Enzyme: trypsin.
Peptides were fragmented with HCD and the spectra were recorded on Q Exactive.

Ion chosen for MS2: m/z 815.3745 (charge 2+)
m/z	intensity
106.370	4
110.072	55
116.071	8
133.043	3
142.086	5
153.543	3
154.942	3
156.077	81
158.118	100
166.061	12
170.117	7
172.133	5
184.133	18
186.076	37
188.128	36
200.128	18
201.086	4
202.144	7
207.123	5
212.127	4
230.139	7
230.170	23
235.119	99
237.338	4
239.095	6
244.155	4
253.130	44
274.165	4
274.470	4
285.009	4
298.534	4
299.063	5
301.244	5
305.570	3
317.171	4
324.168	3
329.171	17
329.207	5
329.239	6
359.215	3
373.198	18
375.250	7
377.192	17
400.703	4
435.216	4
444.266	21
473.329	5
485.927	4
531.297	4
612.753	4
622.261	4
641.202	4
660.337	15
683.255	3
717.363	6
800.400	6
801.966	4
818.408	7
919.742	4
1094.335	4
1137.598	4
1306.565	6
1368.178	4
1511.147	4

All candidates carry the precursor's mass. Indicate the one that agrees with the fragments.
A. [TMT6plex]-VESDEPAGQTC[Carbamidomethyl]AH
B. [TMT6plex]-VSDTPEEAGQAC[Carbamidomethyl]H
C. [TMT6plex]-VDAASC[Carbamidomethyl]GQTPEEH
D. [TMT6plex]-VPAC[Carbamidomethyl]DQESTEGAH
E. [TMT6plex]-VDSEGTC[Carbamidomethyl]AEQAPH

E; [TMT6plex]-VDSEGTC[Carbamidomethyl]AEQAPH. Match counts for b and y ions: 3 for A, 3 for B, 3 for C, 2 for D and 9 for E.

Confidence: almost certain
Explained peaks: {"235.119": "y(2)-H2O", "156.077": "y(1)", "110.072": "imm(H)", "253.130": "y(2)", "230.170": "tag ion", "444.266": "b(2)", "660.337": "b(4)", "818.408": "b(6)", "329.239": "b(1)", "800.400": "b(6)-H2O", "717.363": "b(5)", "301.244": "a(1)", "531.297": "b(3)", "324.168": "y(3)", "133.043": "imm(C(cam))"}